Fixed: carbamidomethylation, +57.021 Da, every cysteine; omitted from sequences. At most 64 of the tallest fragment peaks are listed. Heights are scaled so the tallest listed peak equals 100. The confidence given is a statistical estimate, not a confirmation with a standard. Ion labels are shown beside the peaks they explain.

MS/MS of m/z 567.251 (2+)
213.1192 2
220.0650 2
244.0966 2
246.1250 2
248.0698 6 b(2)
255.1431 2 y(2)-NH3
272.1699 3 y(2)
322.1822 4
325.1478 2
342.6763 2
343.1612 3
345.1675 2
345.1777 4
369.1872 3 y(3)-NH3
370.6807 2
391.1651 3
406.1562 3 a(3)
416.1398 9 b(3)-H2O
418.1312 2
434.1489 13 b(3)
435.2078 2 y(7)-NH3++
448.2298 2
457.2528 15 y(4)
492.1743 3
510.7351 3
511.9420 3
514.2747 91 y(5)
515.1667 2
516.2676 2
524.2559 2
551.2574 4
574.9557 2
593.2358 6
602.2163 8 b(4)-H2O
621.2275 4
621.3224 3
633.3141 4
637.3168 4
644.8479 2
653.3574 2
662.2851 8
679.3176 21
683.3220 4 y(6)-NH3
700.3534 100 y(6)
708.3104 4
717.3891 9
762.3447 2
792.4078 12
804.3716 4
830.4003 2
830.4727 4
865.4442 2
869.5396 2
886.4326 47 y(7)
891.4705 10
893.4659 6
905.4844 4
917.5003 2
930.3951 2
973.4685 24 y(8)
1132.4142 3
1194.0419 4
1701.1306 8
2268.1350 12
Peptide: CSWWGANPR, 99%
Mods: only the fixed ones; Molecular formula: C50H68N16O13S; Calculated monoisotopic mass: 1132.4872 Da; Bond coverage: 6 of 8; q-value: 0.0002; Neutral mass: 1132.487 Da; Residues the ladder does not order: A6-N7, P8-R9

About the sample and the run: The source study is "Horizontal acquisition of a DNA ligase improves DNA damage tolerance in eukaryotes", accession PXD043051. In terms of species, the sample is from Adineta vaga. Sample conditions: material: whole animal soluble protein extract. Proteins were cut into peptides with trypsin. What were the spectra measured on? timsTOF Pro.